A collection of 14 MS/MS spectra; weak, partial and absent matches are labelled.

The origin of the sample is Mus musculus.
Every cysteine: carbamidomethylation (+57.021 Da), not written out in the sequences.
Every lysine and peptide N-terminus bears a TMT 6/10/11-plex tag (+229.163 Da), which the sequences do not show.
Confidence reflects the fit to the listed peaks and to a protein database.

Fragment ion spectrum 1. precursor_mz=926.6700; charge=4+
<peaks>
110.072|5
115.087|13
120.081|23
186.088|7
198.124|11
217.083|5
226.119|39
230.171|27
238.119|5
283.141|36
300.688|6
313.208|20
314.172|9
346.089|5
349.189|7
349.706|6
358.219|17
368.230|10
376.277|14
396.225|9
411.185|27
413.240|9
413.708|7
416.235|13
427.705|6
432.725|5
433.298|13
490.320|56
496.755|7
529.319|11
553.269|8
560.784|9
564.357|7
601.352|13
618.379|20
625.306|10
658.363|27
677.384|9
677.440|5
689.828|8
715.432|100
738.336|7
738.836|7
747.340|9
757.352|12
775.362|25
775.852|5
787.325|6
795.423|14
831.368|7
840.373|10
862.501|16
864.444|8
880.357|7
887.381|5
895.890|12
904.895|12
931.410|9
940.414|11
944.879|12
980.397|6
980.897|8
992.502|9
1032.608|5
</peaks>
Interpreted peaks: 715.432 = y5 | 490.320 = y3 | 226.119 = internal-PQ | 283.141 = internal-PQG | 230.171 = intact tag | 658.363 = b4 | 120.081 = immonium F | 618.379 = y4 | 358.219 = y5²⁺ | 862.501 = y6 | 795.423 = b5 | 376.277 = y1 | 416.235 = b2 | 601.352 = y4-NH3 | 433.298 = y2 | 944.879 = b14-H2O²⁺ | 904.895 = b14-H3PO4²⁺ | 529.319 = b3 | 940.414 = b15-H3PO4²⁺ | 198.124 = internal-PQ-CO | 840.373 = b13-H3PO4²⁺ | 625.306 = b9-H3PO4²⁺ | 992.502 = b7-H3PO4 | 747.340 = b11-H3PO4²⁺ | 560.784 = b8-H3PO4²⁺ | 396.225 = internal-PQGL | 980.897 = b15-NH3²⁺ | 864.444 = b6-H3PO4 | 689.828 = b10-H3PO4²⁺ | 496.755 = b7-H3PO4²⁺ | 880.357 = b13-H2O²⁺ | 186.088 = internal-QG | 787.325 = b11-H2O²⁺ | 980.397 = b15-H2O²⁺ | 349.706 = y5-NH3²⁺ | 1032.608 = y8 | 432.725 = b6-H3PO4²⁺ | 775.852 = b12-H3PO4²⁺ | 110.072 = immonium H
Peptide: GELEHS[+79.9663]QQEEDGEEAMVGT[+79.9663]PQGLFPQGGK with an M+1 precursor
Assignment confidence: confident, 99%

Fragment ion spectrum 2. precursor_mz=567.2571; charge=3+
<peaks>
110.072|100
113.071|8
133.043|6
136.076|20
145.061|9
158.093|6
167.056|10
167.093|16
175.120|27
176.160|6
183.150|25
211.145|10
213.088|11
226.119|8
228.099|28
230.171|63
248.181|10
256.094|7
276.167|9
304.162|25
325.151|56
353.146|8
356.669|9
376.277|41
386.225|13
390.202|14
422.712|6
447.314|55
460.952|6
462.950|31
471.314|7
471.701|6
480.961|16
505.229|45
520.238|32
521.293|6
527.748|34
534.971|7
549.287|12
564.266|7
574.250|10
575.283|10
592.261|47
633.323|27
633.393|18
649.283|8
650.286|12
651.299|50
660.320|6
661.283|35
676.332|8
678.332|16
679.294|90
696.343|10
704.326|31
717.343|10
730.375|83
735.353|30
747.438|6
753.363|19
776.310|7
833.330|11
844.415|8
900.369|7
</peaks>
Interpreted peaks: 110.072 = immonium H | 730.375 = y6 | 230.171 = intact tag | 520.238 = y4 | 735.353 = b5-H3PO4 | 175.120 = y1 | 633.323 = y5 | 304.162 = y2 | 136.076 = immonium Y | 678.332 = b4-H3PO4 | 386.225 = b2-H3PO4 | 549.287 = b3-H3PO4 | 833.330 = b5 | 776.310 = b4 | 158.093 = y1-NH3
Peptide: SS[+79.9663]YEGHPLSEER
Assignment confidence: tentative, 60%
Next best: S[+79.9663]SYEGHPLSEER (tentative, 40%)

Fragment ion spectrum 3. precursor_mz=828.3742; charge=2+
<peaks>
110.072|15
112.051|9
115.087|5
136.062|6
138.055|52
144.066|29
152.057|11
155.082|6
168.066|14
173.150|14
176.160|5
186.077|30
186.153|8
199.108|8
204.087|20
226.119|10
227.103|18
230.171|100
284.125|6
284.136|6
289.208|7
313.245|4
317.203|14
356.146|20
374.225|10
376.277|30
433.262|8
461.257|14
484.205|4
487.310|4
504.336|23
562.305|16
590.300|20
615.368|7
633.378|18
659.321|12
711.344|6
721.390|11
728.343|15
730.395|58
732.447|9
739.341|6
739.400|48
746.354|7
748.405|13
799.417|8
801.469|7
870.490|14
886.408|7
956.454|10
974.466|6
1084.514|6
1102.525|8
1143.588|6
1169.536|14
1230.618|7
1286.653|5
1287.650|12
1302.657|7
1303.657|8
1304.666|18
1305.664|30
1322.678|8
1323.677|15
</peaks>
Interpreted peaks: 230.171 = intact tag | 376.277 = y1 | 504.336 = y2 | 590.300 = b4 | 633.378 = y3 | 562.305 = a4 | 317.203 = b1 | 461.257 = b3 | 659.321 = b5-H3PO4 | 374.225 = b2 | 732.447 = y4 | 433.262 = a3 | 289.208 = a1 | 801.469 = y5-H3PO4 | 615.368 = y3-H2O | 487.310 = y2-NH3
Peptide: SGSES[+79.9663]S[+79.9663]VEQK
Assignment confidence: confident, 99%

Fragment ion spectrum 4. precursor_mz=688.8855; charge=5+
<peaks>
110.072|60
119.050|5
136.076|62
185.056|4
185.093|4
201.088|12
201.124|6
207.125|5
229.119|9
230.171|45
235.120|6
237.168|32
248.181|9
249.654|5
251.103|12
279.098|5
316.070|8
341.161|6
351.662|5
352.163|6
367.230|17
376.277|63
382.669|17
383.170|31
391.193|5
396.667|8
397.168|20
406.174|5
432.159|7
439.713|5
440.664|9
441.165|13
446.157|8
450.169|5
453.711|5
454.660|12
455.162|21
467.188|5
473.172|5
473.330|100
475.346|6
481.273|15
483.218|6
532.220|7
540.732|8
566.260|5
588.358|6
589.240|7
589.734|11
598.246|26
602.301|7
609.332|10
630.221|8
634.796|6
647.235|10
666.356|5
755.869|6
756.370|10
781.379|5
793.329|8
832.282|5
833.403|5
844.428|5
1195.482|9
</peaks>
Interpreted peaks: -
Peptide: none found

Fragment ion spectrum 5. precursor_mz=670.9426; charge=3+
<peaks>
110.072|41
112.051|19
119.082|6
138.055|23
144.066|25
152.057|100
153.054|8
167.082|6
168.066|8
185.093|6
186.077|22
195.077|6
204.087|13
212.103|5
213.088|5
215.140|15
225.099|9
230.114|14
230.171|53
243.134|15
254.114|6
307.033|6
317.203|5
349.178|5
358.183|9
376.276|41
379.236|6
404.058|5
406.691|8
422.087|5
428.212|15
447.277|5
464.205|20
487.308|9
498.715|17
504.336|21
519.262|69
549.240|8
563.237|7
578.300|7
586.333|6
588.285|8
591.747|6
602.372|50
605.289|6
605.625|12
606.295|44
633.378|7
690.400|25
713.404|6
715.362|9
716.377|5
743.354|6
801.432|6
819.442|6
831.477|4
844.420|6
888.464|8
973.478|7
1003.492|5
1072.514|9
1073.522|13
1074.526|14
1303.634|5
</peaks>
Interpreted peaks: 519.262 = b3 | 230.171 = intact tag | 606.295 = b4 | 110.072 = immonium H | 376.276 = y1 | 690.400 = y4 | 504.336 = y2 | 464.205 = b7-H3PO4²⁺ | 487.308 = y2-NH3 | 715.362 = a5 | 588.285 = b4-H2O | 406.691 = b6-H3PO4²⁺ | 888.464 = y6-H3PO4 | 633.378 = y3 | 578.300 = a4 | 743.354 = b5 | 801.432 = y5-H2O | 819.442 = y5 | 716.377 = a5 isotope | 317.203 = b1 | 1003.492 = y7-H3PO4
Peptide: SSDSHS[+79.9663]DS[+79.9663]EGEQK
Assignment confidence: confident, 99%

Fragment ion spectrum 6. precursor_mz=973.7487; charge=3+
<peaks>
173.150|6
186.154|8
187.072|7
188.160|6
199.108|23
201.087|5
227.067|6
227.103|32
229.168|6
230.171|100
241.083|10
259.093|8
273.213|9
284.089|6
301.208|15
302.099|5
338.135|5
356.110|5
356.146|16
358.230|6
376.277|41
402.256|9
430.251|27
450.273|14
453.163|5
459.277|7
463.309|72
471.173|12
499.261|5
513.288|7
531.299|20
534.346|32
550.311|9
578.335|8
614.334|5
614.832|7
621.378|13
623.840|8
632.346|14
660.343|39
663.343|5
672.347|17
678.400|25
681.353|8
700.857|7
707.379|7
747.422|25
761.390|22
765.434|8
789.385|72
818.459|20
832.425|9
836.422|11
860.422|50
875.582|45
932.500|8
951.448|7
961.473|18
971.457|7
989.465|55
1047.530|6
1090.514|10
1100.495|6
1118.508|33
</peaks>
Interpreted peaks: 230.171 = intact tag | 463.309 = y2 | 789.385 = b5 | 989.465 = b7 | 860.422 = b6 | 376.277 = y1 | 660.343 = b4 | 1118.508 = b8 | 227.103 = internal-EP | 534.346 = y3 | 430.251 = b2 | 678.400 = y5 | 747.422 = y6-H3PO4 | 199.108 = internal-EP-CO | 761.390 = a5 | 531.299 = b3 | 818.459 = y7-H3PO4 | 961.473 = a7 | 356.146 = internal-EEP | 301.208 = b1 | 632.346 = a4 | 621.378 = y4 | 471.173 = internal-PEED | 241.083 = internal-EE-H2O | 1090.514 = a8 | 402.256 = a2 | 832.425 = a6 | 273.213 = a1 | 259.093 = internal-EE | 932.500 = y8-H3PO4 | 971.457 = b7-H2O | 513.288 = b3-H2O | 187.072 = internal-GE | 1100.495 = b8-H2O | 1047.530 = y9-H3PO4 | 284.089 = internal-EDG-H2O | 338.135 = internal-EEP-H2O | 302.099 = internal-EDG | 201.087 = internal-EA
Peptide: AETEEAEEPEEDGEDNAS[+79.9663]GSASK
Assignment confidence: confident, 99%

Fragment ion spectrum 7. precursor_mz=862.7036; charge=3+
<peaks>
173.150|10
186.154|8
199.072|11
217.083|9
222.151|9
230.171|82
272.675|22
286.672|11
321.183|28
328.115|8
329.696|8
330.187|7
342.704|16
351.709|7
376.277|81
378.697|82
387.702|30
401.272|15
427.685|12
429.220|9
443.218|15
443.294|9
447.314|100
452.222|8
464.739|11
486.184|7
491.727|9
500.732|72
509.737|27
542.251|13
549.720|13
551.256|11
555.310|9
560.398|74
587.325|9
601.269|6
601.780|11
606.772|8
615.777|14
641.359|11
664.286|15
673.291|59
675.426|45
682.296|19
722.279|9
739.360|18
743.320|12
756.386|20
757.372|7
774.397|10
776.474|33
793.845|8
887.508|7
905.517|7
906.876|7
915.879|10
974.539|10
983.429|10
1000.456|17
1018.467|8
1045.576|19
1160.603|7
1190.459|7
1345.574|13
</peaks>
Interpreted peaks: 447.314 = y2 | 230.171 = intact tag | 378.697 = b5-H3PO4²⁺ | 376.277 = y1 | 560.398 = y3 | 500.732 = b7-H3PO4²⁺ | 673.291 = b10-H3PO4²⁺ | 675.426 = y4 | 776.474 = y5 | 321.183 = b4-H3PO4²⁺ | 756.386 = b5-H3PO4 | 1045.576 = y8-H3PO4 | 1000.456 = b7-H3PO4 | 443.218 = b6-H3PO4²⁺ | 615.777 = b9-H3PO4²⁺ | 1345.574 = b10-H3PO4 | 549.720 = b7²⁺ | 427.685 = b5²⁺ | 551.256 = b8-H3PO4²⁺ | 199.072 = internal-DT-H2O | 286.672 = b3²⁺ | 641.359 = b4-H3PO4 | 915.879 = y14-NH3²⁺ | 974.539 = y7-H3PO4 | 217.083 = internal-DT | 443.294 = b2 | 222.151 = b2²⁺ | 722.279 = b10²⁺ | 555.310 = b3-NH3 | 793.845 = y12-NH3²⁺ | 1160.603 = y9-H3PO4 | 905.517 = y6 | 887.508 = y6-H2O
Peptide: GRES[+79.9663]DEDTEDAS[+79.9663]ETDLAK
Assignment confidence: fairly confident, 90%
Next best: GRESDEDT[+79.9663]EDAS[+79.9663]ETDLAK (doubtful, 5%)

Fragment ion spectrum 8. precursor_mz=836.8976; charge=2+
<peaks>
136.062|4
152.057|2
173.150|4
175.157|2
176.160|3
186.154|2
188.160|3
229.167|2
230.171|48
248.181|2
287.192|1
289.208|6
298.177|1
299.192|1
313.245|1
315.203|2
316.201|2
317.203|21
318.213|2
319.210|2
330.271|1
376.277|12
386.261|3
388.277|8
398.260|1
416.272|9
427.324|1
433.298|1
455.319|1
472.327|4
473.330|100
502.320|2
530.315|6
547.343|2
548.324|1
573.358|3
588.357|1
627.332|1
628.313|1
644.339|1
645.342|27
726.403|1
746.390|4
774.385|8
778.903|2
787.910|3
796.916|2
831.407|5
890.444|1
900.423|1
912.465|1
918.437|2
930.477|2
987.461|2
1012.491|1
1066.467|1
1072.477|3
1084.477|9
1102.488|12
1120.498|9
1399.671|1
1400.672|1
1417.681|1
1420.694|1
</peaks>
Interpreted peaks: 473.330 = y2 | 230.171 = intact tag | 645.342 = b4 | 317.203 = b1 | 376.277 = y1 | 1102.488 = b9-H3PO4 | 416.272 = b2 | 388.277 = a2 | 774.385 = b5 | 289.208 = a1 | 530.315 = b3 | 831.407 = b6 | 746.390 = a5 | 787.910 = p-H3PO4²⁺ | 918.437 = b7 | 987.461 = b8-H3PO4 | 502.320 = a3 | 930.477 = y7-H3PO4 | 890.444 = a7 | 900.423 = b7-H2O | 627.332 = b4-H2O | 455.319 = y2-H2O | 398.260 = b2-H2O | 588.357 = y3 | 628.313 = b4-NH3
Peptide: SVNDEGSS[+79.9663]DPK
Assignment confidence: fairly confident, 85%
Next best: SVNDEGS[+79.9663]SDPK (doubtful, 10%)

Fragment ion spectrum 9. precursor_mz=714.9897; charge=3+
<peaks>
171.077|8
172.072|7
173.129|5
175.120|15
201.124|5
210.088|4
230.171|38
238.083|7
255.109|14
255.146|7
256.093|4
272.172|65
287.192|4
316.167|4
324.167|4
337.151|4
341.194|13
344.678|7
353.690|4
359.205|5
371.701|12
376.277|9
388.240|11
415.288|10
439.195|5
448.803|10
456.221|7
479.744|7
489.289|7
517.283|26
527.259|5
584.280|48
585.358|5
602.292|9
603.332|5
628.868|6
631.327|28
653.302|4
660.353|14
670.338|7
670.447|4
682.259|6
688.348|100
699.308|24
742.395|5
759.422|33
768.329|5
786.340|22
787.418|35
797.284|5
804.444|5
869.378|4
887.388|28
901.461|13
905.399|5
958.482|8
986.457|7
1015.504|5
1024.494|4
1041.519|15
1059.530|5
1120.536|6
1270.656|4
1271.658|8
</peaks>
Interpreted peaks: -
Peptide: none found

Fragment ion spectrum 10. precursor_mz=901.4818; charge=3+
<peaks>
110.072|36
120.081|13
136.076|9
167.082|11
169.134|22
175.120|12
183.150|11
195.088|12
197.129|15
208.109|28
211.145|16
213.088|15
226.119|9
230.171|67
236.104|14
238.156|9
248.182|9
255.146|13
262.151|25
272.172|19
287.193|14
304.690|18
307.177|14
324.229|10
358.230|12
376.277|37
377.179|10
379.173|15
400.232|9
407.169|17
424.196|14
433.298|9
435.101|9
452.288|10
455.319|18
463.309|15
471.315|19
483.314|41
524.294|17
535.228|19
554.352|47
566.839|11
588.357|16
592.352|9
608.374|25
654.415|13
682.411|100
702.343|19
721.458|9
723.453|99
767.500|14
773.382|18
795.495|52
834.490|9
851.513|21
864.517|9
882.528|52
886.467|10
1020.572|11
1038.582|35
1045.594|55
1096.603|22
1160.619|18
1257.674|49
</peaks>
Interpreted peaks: -
Peptide: not identified

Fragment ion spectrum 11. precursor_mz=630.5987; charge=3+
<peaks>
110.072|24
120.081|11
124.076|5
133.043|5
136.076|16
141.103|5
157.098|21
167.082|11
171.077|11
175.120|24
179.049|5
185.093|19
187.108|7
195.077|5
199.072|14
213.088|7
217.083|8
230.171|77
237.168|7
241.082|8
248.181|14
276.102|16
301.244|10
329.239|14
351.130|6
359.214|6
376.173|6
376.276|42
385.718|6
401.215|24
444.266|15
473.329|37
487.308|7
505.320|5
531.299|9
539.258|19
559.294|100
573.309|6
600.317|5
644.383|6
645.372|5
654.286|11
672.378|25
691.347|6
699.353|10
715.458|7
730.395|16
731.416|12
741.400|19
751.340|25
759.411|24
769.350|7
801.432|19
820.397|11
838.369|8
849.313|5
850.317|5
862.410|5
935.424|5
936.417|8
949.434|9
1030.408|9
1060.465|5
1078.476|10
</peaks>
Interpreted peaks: 559.294 = b3 | 230.171 = intact tag | 672.378 = b4 | 401.215 = y3 | 759.411 = b5 | 175.120 = y1 | 741.400 = b5-H2O | 444.266 = b2 | 329.239 = b1 | 731.416 = a5 | 301.244 = a1 | 531.299 = a3 | 769.350 = y7-H3PO4 | 644.383 = a4 | 850.317 = y7-H2O isotope | 849.313 = y7-H2O
Peptide: VDDLSPS[+79.9663]PDSS[+79.9663]PER
Assignment confidence: leaning, 65%
Next best: VDDLSPS[+79.9663]PDS[+79.9663]SPER (doubtful, 15%); VDDLSPSPDS[+79.9663]S[+79.9663]PER (doubtful, 10%)

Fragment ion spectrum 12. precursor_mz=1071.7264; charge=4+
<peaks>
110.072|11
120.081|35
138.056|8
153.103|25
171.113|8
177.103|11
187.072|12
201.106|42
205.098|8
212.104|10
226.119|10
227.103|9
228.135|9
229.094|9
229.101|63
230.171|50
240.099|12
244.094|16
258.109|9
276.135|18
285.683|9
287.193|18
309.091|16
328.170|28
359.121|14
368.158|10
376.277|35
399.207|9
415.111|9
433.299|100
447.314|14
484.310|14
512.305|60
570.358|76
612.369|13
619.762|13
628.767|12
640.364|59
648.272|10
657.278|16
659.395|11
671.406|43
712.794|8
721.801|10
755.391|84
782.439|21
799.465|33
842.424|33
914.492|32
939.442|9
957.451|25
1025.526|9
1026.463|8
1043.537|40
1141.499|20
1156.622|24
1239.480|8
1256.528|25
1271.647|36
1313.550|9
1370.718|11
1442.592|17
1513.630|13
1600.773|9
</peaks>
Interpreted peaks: -
Peptide: not identified

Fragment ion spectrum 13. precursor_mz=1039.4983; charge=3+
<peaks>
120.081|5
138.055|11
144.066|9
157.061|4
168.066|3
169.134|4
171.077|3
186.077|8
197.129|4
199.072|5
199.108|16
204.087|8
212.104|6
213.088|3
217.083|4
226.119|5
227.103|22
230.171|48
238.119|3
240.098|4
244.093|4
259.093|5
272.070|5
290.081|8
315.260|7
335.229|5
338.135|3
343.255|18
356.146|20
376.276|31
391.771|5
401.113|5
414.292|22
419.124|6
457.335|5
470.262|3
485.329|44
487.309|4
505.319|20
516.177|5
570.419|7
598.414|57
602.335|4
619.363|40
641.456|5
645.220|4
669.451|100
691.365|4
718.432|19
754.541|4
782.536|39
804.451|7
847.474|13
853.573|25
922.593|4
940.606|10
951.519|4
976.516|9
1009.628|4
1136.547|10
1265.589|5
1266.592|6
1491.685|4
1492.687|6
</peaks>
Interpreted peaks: 669.451 = b5 | 598.414 = b4 | 230.171 = intact tag | 485.329 = b3 | 619.363 = y3 | 782.536 = b6 | 376.276 = y1 | 853.573 = b7 | 414.292 = b2 | 227.103 = internal-PE | 356.146 = internal-PEE | 505.319 = y2 | 718.432 = y4 | 343.255 = b1 | 199.108 = internal-PE-CO | 847.474 = y5 | 940.606 = b8 | 1136.547 = y7 | 976.516 = y6 | 290.081 = internal-EC | 315.260 = a1 | 570.419 = a4 | 419.124 = internal-EEC | 1266.592 = y8 isotope | 1492.687 = y10 isotope | 401.113 = internal-EEC-H2O | 516.177 = internal-PEEC | 457.335 = a3 | 272.070 = internal-EC-H2O | 199.072 = internal-SE-H2O | 641.456 = a5 | 259.093 = internal-EE | 1265.589 = y8 | 487.309 = y2-H2O | 922.593 = b8-H2O | 602.335 = y3-NH3 | 645.220 = internal-PEECE | 1009.628 = b9-H2O | 217.083 = internal-SE | 1491.685 = y10 | 754.541 = a6 | 244.093 = internal-EN | 338.135 = internal-PEE-H2O
Peptide: LAALALASSENSST[+79.9663]PEECEEVNEK
Assignment confidence: tentative, 40%
Next best: LAALALASS[+79.9663]ENSSTPEECEEVNEK (doubtful, 20%); LAALALASSENS[+79.9663]STPEECEEVNEK (doubtful, 20%); LAALALASSENSS[+79.9663]TPEECEEVNEK (doubtful, 15%)

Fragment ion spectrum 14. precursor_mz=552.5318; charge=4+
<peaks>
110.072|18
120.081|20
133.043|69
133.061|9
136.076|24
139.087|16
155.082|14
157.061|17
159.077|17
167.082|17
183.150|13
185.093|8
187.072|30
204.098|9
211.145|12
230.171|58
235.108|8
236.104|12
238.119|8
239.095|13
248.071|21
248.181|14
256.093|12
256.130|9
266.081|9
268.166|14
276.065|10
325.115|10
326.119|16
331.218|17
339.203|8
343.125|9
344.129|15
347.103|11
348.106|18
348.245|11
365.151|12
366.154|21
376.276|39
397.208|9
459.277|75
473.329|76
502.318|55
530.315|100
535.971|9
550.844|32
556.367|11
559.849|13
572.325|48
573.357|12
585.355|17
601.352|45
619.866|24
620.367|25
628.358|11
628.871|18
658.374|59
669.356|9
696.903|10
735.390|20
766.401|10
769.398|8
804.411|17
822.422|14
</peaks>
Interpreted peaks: 530.315 = b3 | 473.329 = y2 | 459.277 = b2 | 658.374 = b5 | 230.171 = intact tag | 502.318 = a3 | 601.352 = b4 | 376.276 = y1 | 550.844 = y8-H3PO4²⁺ | 331.218 = b1 | 573.357 = a4 | 556.367 = y3-H3PO4
Peptide: TQAAGPSS[+79.9663]PPRPPT[+79.9663]PK
Assignment confidence: leaning, 80%
Next best: TQAAGPS[+79.9663]SPPRPPT[+79.9663]PK (doubtful, 10%); TQAAGPS[+79.9663]S[+79.9663]PPRPPTPK (doubtful, 5%)